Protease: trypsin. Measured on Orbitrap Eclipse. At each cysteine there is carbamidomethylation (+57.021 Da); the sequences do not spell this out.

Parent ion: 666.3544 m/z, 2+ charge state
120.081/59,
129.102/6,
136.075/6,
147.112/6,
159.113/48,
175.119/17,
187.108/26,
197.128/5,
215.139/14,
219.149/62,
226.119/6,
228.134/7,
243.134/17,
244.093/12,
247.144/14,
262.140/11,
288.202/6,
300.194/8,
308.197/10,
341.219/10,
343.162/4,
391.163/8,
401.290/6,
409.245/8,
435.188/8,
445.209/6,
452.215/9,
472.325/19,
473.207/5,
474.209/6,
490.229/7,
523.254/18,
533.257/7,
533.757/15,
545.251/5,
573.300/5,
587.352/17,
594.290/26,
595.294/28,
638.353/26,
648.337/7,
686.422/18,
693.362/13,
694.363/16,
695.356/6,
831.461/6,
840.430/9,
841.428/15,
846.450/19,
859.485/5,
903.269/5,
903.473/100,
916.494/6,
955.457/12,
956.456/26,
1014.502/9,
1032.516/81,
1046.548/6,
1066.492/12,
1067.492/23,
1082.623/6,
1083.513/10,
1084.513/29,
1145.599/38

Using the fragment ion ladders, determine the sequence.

The precursor has m/z 666.3544 and charge 2+, which gives a neutral mass of 1330.694 Da.

The y series goes from the C-terminus, and its starting value is water plus a proton (19.018):
y1 175.119: +156.101 = R
y2 288.202: +113.083 = L/I
y3 401.290: +113.088 = L/I
y4 472.325: +71.035 = A
y5 587.352: +115.027 = D
y6 686.422: +99.070 = V
y7 846.450: +160.028 = C(+57.02)
y8 903.473: +57.023 = G
y9 1032.516: +129.043 = E
y10 1145.599: +113.083 = L/I
From the last y ion up to MH+: 186.10 = possibly S + V (order not shown)

Reading from the N-terminal end, the b series starts at a proton (1.007):
b2 187.108: +186.101 = possibly S + V (order not shown)
b3 300.194: +113.086 = L/I

Putting the steps together: [gap 186.101]LEGCVDALLR. This is not a full sequence. Any L could be I.

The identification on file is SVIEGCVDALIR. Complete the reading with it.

SV accounts for the 186.101 gap (calc. 186.100).
Peptide mass: 1330.691 Da (calculated).

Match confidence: confident, 99%
Annotated peaks:
ion	m/z
a2	159.113
y1	175.119
b2	187.108
y2	288.202
b3	300.194
y3	401.290
y4	472.325
y10²⁺	573.300
y5	587.352
y6	686.422
y7	846.450
y8	903.473
y9-H2O	1014.502
y9	1032.516
y10	1145.599